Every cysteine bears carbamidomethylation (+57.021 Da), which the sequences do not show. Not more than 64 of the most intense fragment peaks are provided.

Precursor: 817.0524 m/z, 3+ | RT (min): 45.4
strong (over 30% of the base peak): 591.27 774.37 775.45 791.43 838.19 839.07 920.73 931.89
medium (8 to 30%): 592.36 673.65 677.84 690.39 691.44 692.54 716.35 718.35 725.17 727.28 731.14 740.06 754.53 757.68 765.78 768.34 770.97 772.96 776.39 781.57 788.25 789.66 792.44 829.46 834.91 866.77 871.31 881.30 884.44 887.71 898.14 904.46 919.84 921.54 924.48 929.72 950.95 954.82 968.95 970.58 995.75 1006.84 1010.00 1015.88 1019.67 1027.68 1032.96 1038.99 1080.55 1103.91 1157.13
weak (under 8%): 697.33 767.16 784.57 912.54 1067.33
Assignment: RQECSIPVCGQDQVTVAM(ox)TPR via the M+1 peak
Probability: 0.30
Could also be: RQECSIPVCGQ(deam)DQVTVAM(ox)TPR (prob. 0.05); RQECSIPVCGQDQ(deam)VTVAM(ox)TPR (prob. 0.05)
Measured neutral mass: 2448.135 Da (M+1 peak)
Matched peaks, taking the likeliest candidate: {"y15++": 838.19, "b6": 774.37, "y5": 591.27, "b6 M+1": 775.45, "y7": 791.43, "y7 M+1": 792.44, "y5 M+1": 592.36, "b7": 871.31, "b8": 970.58, "y14++": 789.66, "y13++": 740.06, "y6": 690.39}

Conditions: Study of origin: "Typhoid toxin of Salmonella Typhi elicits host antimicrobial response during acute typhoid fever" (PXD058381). Derived from Homo sapiens. Sample details: material: blood plasma, immunodepleted of 14 abundant proteins. Protein digestion was performed with trypsin. Acquisition details: instrument LTQ Orbitrap Elite, fragmentation CID. Low-resolution MS/MS; allow 0.5 m/z on fragment masses.